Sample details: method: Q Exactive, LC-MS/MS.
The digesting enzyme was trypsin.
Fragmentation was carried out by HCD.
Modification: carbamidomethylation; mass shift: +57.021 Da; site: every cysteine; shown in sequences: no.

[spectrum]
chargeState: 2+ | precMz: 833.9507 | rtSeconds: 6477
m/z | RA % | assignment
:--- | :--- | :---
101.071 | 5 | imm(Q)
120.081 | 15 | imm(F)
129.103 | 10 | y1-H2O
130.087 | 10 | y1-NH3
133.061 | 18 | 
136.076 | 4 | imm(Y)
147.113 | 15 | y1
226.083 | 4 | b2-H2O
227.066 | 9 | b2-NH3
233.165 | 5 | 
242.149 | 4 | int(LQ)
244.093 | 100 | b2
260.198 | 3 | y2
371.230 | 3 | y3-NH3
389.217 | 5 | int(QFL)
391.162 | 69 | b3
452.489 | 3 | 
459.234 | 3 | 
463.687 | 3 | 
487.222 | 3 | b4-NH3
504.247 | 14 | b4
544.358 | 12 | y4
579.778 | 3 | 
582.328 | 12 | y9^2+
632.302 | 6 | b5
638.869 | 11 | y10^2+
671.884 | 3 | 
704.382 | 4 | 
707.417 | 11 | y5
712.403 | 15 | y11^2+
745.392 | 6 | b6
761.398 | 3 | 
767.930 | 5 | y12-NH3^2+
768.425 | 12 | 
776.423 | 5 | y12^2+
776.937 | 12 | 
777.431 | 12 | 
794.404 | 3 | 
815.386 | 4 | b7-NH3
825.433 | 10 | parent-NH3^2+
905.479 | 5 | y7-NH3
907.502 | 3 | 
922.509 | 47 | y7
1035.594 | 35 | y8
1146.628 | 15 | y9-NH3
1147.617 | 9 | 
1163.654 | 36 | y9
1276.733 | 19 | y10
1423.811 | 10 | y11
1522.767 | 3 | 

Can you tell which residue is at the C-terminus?
K (lysine).

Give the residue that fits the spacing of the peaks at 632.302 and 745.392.
A gap of 113.090 fits leucine or isoleucine (L/I), residue mass 113.084.

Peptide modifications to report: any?
None to report.

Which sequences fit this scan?
DQFLQLSQYRQLK
Assignment confidence: 99%

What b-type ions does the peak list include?
b2, b3, b4, b5 and b6.

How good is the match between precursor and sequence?
The expected m/z is 833.9492, making the error +1.8 ppm.